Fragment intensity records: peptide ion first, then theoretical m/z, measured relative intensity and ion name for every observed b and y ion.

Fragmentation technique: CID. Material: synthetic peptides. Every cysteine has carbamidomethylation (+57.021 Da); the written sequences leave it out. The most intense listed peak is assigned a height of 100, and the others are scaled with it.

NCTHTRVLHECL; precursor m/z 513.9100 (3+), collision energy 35
moz = 633.32 | i = 100 | id = y10²⁺
moz = 624.80 | i = 34 | id = b10²⁺
moz = 704.81 | i = 33 | id = b11²⁺
moz = 713.34 | i = 28 | id = y11²⁺
moz = 582.80 | i = 26 | id = y9²⁺
moz = 560.28 | i = 21 | id = b9²⁺
moz = 275.08 | i = 16 | id = b2
moz = 491.75 | i = 14 | id = b8²⁺
moz = 292.13 | i = 12 | id = y2
moz = 614.24 | i = 12 | id = b5
moz = 421.18 | i = 9 | id = y3
moz = 385.67 | i = 7 | id = b6²⁺
moz = 385.70 | i = 7 | id = y6²⁺
moz = 558.23 | i = 7 | id = y4
moz = 671.32 | i = 6 | id = y5
moz = 463.75 | i = 4 | id = y7²⁺
moz = 376.13 | i = 4 | id = b3
moz = 770.34 | i = 3 | id = b6
moz = 770.39 | i = 3 | id = y6
moz = 435.21 | i = 2 | id = b7²⁺
moz = 982.49 | i = 2 | id = b8
moz = 869.40 | i = 2 | id = b7
moz = 257.10 | i = 2 | id = b4²⁺
moz = 336.16 | i = 1 | id = y5²⁺
moz = 926.49 | i = 1 | id = y7
moz = 1027.54 | i = 1 | id = y8
moz = 514.27 | i = 1 | id = y8²⁺

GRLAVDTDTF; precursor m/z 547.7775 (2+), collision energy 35
moz = 465.24 | i = 100 | id = b9²⁺
moz = 929.47 | i = 48 | id = b9
moz = 497.32 | i = 45 | id = b5
moz = 828.42 | i = 26 | id = b8
moz = 612.35 | i = 21 | id = b6
moz = 713.39 | i = 16 | id = b7
moz = 598.24 | i = 15 | id = y5
moz = 267.13 | i = 14 | id = y2
moz = 166.09 | i = 11 | id = y1
moz = 398.25 | i = 10 | id = b4
moz = 483.21 | i = 5 | id = y4
moz = 697.30 | i = 4 | id = y6
moz = 382.16 | i = 4 | id = y3
moz = 249.16 | i = 2 | id = b5²⁺
moz = 881.43 | i = 2 | id = y8
moz = 327.21 | i = 2 | id = b3
moz = 214.13 | i = 1 | id = b2
moz = 357.20 | i = 1 | id = b7²⁺
moz = 768.34 | i = 1 | id = y7
moz = 519.27 | i = 1 | id = y9²⁺
moz = 306.68 | i = 1 | id = b6²⁺

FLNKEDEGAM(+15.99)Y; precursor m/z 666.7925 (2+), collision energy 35
moz = 576.26 | i = 100 | id = b10²⁺
moz = 1004.47 | i = 59 | id = b9
moz = 1072.43 | i = 40 | id = y9
moz = 876.41 | i = 37 | id = b7
moz = 329.12 | i = 36 | id = y2
moz = 747.37 | i = 20 | id = b6
moz = 457.18 | i = 17 | id = y4
moz = 502.74 | i = 13 | id = b9²⁺
moz = 503.30 | i = 12 | id = b4
moz = 632.34 | i = 12 | id = b5
moz = 586.22 | i = 11 | id = y5
moz = 1151.50 | i = 10 | id = b10
moz = 261.16 | i = 9 | id = b2
moz = 958.38 | i = 9 | id = y8
moz = 701.24 | i = 9 | id = y6
moz = 375.20 | i = 8 | id = b3
moz = 830.29 | i = 8 | id = y7
moz = 933.43 | i = 7 | id = b8
moz = 536.72 | i = 6 | id = y9²⁺
moz = 400.15 | i = 5 | id = y3
moz = 593.26 | i = 4 | id = y10²⁺
moz = 467.22 | i = 2 | id = b8²⁺
moz = 1185.51 | i = 1 | id = y10
moz = 374.19 | i = 1 | id = b6²⁺
moz = 479.69 | i = 1 | id = y8²⁺

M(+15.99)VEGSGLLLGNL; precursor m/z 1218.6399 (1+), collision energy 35
moz = 916.48 | i = 100 | id = b9
moz = 1087.55 | i = 92 | id = b11
moz = 803.40 | i = 51 | id = b8
moz = 973.50 | i = 37 | id = b10
moz = 843.49 | i = 28 | id = y9
moz = 972.54 | i = 21 | id = y10
moz = 690.31 | i = 14 | id = b7
moz = 529.33 | i = 8 | id = y5
moz = 699.44 | i = 7 | id = y7
moz = 786.47 | i = 5 | id = y8
moz = 416.25 | i = 4 | id = y4
moz = 1071.60 | i = 4 | id = y11
moz = 642.42 | i = 3 | id = y6
moz = 520.21 | i = 2 | id = b5
moz = 433.18 | i = 2 | id = b4
moz = 376.15 | i = 2 | id = b3
moz = 577.23 | i = 1 | id = b6

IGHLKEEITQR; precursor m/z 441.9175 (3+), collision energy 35
moz = 605.83 | i = 100 | id = y10²⁺
moz = 577.32 | i = 50 | id = y9²⁺
moz = 517.31 | i = 46 | id = y4
moz = 452.25 | i = 34 | id = y7²⁺
moz = 421.26 | i = 19 | id = b4
moz = 775.39 | i = 18 | id = y6
moz = 646.35 | i = 17 | id = y5
moz = 549.35 | i = 13 | id = b5
moz = 807.44 | i = 12 | id = b7
moz = 903.49 | i = 6 | id = y7
moz = 511.29 | i = 5 | id = b9²⁺
moz = 678.39 | i = 4 | id = b6
moz = 508.79 | i = 3 | id = y8²⁺
moz = 1016.57 | i = 2 | id = y8
moz = 920.52 | i = 2 | id = b8
moz = 388.20 | i = 2 | id = y6²⁺
moz = 323.68 | i = 1 | id = y5²⁺
moz = 154.59 | i = 1 | id = b3²⁺
moz = 303.18 | i = 1 | id = y2
moz = 1021.57 | i = 1 | id = b9
moz = 152.09 | i = 1 | id = y2²⁺

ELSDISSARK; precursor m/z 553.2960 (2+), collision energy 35
moz = 661.40 | i = 100 | id = y6
moz = 432.23 | i = 94 | id = y8²⁺
moz = 863.46 | i = 83 | id = y8
moz = 488.77 | i = 55 | id = y9²⁺
moz = 331.20 | i = 45 | id = y6²⁺
moz = 548.32 | i = 45 | id = y5
moz = 461.28 | i = 42 | id = y4
moz = 776.43 | i = 34 | id = y7
moz = 445.19 | i = 30 | id = b4
moz = 959.48 | i = 21 | id = b9
moz = 374.25 | i = 12 | id = y3
moz = 388.72 | i = 11 | id = y7²⁺
moz = 243.13 | i = 11 | id = b2
moz = 480.24 | i = 6 | id = b9²⁺
moz = 303.21 | i = 5 | id = y2
moz = 558.28 | i = 5 | id = b5
moz = 645.31 | i = 3 | id = b6
moz = 330.17 | i = 3 | id = b3
moz = 976.54 | i = 2 | id = y9
moz = 732.34 | i = 1 | id = b7
moz = 274.66 | i = 1 | id = y5²⁺
moz = 803.38 | i = 1 | id = b8